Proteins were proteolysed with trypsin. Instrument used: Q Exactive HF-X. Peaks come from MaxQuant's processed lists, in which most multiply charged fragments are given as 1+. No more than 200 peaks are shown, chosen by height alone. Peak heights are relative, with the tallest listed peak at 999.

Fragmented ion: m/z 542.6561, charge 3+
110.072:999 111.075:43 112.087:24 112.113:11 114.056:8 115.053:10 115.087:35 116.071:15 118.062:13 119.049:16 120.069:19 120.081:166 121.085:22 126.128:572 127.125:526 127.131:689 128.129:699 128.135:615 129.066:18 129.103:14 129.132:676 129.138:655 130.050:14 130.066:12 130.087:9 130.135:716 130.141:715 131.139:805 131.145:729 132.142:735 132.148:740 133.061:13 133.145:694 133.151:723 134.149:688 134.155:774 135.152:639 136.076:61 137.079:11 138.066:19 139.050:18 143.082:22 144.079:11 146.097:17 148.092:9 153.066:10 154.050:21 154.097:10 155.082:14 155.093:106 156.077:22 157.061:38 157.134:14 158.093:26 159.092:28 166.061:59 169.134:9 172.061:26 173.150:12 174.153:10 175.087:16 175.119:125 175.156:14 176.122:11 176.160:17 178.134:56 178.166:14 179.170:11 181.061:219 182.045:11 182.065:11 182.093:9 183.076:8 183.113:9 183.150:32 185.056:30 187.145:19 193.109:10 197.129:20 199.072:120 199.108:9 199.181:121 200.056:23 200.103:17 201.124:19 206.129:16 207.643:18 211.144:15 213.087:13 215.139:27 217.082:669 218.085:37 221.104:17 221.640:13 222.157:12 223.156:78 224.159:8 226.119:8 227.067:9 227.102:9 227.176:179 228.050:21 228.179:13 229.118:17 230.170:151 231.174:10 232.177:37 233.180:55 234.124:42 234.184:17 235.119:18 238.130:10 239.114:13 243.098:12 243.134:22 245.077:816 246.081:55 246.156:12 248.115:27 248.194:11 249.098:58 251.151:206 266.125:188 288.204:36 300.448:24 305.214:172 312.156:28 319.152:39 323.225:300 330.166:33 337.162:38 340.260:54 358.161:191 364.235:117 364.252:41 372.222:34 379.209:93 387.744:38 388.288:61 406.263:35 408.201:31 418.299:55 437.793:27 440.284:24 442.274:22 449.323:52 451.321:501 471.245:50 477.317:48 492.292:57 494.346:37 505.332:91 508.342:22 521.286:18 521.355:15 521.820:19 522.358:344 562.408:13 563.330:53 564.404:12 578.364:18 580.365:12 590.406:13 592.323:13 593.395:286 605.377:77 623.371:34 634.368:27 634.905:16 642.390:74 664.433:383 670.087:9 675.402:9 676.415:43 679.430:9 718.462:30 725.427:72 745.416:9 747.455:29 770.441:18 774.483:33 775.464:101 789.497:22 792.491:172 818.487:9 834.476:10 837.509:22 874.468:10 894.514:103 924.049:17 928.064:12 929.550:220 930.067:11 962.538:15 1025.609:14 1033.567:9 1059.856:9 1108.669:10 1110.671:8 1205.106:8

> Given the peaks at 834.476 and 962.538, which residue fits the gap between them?
The residue matching the gap of 128.062 is glutamine (Q), residue mass 128.059.

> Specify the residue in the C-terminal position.
Lysine, K.

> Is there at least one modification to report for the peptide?
Yes, record a TMTpro tag on K12.

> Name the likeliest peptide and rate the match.
1) DEILLLHQAAAK[TMTpro] | almost certain

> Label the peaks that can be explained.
{"110.072": "immonium H", "111.075": "immonium H M+1", "115.087": "AA-CO internal", "126.128": "tag reporter", "127.125": "tag reporter", "127.131": "tag reporter", "128.129": "tag reporter", "128.135": "tag reporter", "129.132": "tag reporter", "129.138": "tag reporter", "130.135": "tag reporter", "130.141": "tag reporter", "131.139": "tag reporter", "131.145": "tag reporter", "132.142": "tag reporter", "132.148": "tag reporter", "133.145": "tag reporter", "133.151": "tag reporter", "134.149": "tag reporter", "134.155": "tag reporter", "135.152": "tag reporter", "143.082": "AA internal", "199.181": "IL-CO internal", "200.103": "QA internal", "215.139": "EI-CO internal", "217.082": "a2", "218.085": "a2 M+1", "223.156": "LH-CO internal", "224.159": "LH-CO internal M+1", "227.067": "b2-H2O", "227.176": "IL internal", "228.179": "IL internal M+1", "238.130": "HQ-CO internal", "243.134": "EI internal", "245.077": "b2", "246.081": "b2 M+1", "251.151": "LH internal", "266.125": "HQ internal", "305.214": "whole tag", "330.166": "a3", "337.162": "HQA internal", "340.260": "ILL internal", "358.161": "b3", "364.235": "LLH internal", "379.209": "LHQ internal", "408.201": "HQAA internal", "451.321": "y1", "471.245": "b4", "477.317": "LLLH internal", "492.292": "LLHQ internal", "505.332": "y2-NH3", "521.820": "y7(2+)", "522.358": "y2", "578.364": "y8(2+)", "593.395": "y3", "634.905": "y9(2+)", "664.433": "y4", "747.455": "y11-NH3(2+)", "775.464": "y5-NH3", "792.491": "y5", "834.476": "b7", "929.550": "y6", "962.538": "b8", "1025.609": "y7-NH3", "1033.567": "b9"}

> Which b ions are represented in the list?
b2, b3, b4, b7, b8 and b9.